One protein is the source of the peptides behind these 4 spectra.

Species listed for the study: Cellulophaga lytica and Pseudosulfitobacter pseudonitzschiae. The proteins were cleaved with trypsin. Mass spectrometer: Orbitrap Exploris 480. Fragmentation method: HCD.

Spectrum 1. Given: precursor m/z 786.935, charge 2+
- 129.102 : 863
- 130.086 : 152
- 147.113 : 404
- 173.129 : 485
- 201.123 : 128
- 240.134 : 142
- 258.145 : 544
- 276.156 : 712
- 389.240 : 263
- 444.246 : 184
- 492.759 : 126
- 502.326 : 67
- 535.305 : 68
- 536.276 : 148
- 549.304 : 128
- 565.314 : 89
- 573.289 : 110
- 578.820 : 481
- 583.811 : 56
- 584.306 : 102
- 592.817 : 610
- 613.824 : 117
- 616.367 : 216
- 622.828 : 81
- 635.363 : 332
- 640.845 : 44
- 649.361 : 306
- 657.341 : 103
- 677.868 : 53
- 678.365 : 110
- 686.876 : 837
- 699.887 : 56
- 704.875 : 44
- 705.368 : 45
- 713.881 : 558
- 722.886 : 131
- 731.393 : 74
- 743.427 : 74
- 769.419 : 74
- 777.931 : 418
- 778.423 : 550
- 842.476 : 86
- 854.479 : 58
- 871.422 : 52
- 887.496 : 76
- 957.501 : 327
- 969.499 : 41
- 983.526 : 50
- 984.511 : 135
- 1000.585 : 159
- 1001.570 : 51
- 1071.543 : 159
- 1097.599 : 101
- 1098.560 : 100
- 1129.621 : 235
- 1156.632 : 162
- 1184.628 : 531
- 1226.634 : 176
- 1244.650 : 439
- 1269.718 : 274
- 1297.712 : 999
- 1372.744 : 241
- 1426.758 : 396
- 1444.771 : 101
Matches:
- SIKDELRDNLIEK (secure, 99%)
Assigned peaks:
147.113: y1
276.156: y2
389.240: y3
502.326: y4
616.367: y5
731.393: y6
887.496: y7
1000.585: y8
1129.621: y9
565.314: y9²⁺
1244.650: y10
622.828: y10²⁺
1372.744: y11
686.876: y11²⁺
201.123: b2
444.246: b4
573.289: b5
842.476: b7
957.501: b8
1071.543: b9
536.276: b9²⁺
1184.628: b10
592.817: b10²⁺
1297.712: b11
649.361: b11²⁺
1426.758: b12
713.881: b12²⁺
129.102: y1-H2O
130.086: y1-NH3
258.145: y2-H2O
1226.634: y10-H2O
613.824: y10-H2O²⁺
677.868: y11-H2O²⁺
678.365: y11-NH3²⁺
583.811: b10-H2O²⁺
584.306: b10-NH3²⁺
640.845: b11-NH3²⁺
704.875: b12-H2O²⁺
705.368: b12-NH3²⁺
173.129: a2
1156.632: a10
1269.718: a11
777.931: prec-H2O²⁺
778.423: prec-NH3²⁺

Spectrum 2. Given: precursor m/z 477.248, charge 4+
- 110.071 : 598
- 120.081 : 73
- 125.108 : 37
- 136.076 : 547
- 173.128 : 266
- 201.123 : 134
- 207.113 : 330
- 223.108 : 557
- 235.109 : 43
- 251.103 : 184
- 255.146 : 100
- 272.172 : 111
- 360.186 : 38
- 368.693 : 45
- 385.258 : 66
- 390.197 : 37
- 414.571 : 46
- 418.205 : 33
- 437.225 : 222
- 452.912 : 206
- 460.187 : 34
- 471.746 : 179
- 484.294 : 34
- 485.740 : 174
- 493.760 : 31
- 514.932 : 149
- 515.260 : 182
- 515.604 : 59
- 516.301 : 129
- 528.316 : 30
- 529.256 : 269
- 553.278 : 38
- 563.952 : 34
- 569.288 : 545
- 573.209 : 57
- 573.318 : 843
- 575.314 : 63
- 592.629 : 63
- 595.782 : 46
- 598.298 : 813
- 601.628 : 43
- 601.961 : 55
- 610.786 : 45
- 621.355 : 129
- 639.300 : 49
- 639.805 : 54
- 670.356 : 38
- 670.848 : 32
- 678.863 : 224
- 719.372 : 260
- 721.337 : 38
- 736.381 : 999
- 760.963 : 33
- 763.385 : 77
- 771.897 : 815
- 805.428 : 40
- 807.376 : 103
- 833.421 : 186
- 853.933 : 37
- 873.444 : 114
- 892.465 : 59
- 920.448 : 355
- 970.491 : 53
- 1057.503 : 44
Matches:
- LSYADDRVIHYGMIPR (secure, 99%)
Assigned peaks:
272.172: y2
385.258: y3
516.301: y4
573.318: y5
736.381: y6
368.693: y6²⁺
873.444: y7
437.225: y7²⁺
493.760: y8²⁺
621.355: y10²⁺
414.571: y10³⁺
678.863: y11²⁺
452.912: y11³⁺
771.897: y13²⁺
514.932: y13³⁺
569.288: y14³⁺
598.298: y15³⁺
201.123: b2
920.448: b8
255.146: y2-NH3
360.186: y6-NH3²⁺
670.356: y11-NH3²⁺
763.385: y13-NH3²⁺
173.128: a2
207.113: int(YA-CO)
223.108: int(SY-CO)
235.109: int(YA)
251.103: int(SY)
110.071: imm(H)
136.076: imm(Y)

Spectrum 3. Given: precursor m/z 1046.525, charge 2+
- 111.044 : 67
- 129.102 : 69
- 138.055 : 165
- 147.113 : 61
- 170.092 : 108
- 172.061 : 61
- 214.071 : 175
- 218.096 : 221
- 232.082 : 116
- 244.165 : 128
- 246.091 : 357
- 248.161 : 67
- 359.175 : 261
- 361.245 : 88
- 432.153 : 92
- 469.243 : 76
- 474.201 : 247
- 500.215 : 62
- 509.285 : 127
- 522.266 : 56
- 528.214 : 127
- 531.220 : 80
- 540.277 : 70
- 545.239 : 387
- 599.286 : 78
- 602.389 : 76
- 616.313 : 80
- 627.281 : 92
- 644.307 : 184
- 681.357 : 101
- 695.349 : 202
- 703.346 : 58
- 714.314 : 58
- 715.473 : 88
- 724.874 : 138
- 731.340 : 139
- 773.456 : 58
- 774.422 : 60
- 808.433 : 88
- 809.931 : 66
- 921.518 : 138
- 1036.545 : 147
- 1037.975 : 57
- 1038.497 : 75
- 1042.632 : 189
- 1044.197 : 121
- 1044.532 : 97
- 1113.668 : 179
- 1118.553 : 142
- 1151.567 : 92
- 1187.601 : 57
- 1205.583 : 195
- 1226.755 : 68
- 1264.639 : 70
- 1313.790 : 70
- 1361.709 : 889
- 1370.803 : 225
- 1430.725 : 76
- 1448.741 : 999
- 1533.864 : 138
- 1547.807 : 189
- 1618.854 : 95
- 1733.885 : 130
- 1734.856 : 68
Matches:
- NMLDAVSPLDDLLGEHQPK (secure, 99%)
Assigned peaks:
147.113: y1
244.165: y2
509.285: y4
695.349: y6
808.433: y7
921.518: y8
1036.545: y9
1151.567: y10
1361.709: y12
681.357: y12²⁺
1448.741: y13
724.874: y13²⁺
1547.807: y14
1618.854: y15
809.931: y15²⁺
1733.885: y16
246.091: b2
359.175: b3
474.201: b4
545.239: b5
644.307: b6
731.340: b7
129.102: y1-H2O
1430.725: y13-H2O
528.214: b5-NH3
627.281: b6-NH3
714.314: b7-NH3
1038.497: b10-H2O
218.096: a2
616.313: a6
703.346: a7
Likely also present: GAAASSLYGSLAGNGVIQIITK/2 at m/z 1046.08, with y2 248.161, y3 361.245, y5 602.389, y6 715.473, y10 1042.632, y11 1113.668, y12 1226.755, y14 1370.803, y15 1533.864

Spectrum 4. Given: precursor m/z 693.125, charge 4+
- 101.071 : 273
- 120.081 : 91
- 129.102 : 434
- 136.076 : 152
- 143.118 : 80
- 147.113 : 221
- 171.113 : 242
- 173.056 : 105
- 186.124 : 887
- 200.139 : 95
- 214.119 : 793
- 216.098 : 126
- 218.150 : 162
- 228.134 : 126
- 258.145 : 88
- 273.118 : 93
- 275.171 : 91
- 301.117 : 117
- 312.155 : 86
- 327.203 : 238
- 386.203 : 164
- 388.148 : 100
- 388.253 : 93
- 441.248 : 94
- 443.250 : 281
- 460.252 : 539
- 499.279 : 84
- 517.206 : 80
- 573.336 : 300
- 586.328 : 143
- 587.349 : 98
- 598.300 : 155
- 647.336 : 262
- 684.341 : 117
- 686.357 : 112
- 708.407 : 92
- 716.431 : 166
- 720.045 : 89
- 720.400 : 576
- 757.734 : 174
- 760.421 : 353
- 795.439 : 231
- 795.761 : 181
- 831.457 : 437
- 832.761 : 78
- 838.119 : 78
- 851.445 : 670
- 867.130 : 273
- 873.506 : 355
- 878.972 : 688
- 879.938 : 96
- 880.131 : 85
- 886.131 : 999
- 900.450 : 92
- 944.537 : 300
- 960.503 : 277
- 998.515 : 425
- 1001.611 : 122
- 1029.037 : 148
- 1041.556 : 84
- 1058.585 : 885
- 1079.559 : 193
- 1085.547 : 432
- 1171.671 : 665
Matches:
- IGSQILTHYPEDIETAKIITAQEAK (secure, 99%)
Assigned peaks:
147.113: y1
218.150: y2
647.336: y6
760.421: y7
873.506: y8
1001.611: y9
587.349: y11²⁺
708.407: y13²⁺
878.972: y16²⁺
960.503: y17²⁺
1029.037: y18²⁺
686.357: y18³⁺
1079.559: y19²⁺
720.045: y19³⁺
757.734: y20³⁺
795.439: y21³⁺
838.119: y22³⁺
867.130: y23³⁺
886.131: y24³⁺
171.113: b2
258.145: b3
386.203: b4
499.279: b5
851.445: b23³⁺
129.102: y1-H2O
200.139: y2-H2O
143.118: a2
273.118: int(GSQ)
101.071: imm(Q)
136.076: imm(Y)
Likely also present: NVINLDTNIQIK/2 at m/z 692.90, with b2 214.119, b3 327.203, y3 388.253, b4 441.248, y6 716.431, y7 831.457, y8 944.537, y9 1058.585, y10 1171.671

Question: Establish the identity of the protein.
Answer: Magnesium chelatase subunit Chll (Celly_2532, F0RIK5, Cellulophaga lytica).

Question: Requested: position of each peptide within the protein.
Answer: SIKDELRDNLIEK (21-33), LSYADDRVIHYGMIPR (160-175), IGSQILTHYPEDIETAKIITAQEAK (244-268), NMLDAVSPLDDLLGEHQPK (425-443).

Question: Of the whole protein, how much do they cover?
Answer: The peptides include 73 of the 488 residues of the protein (15%).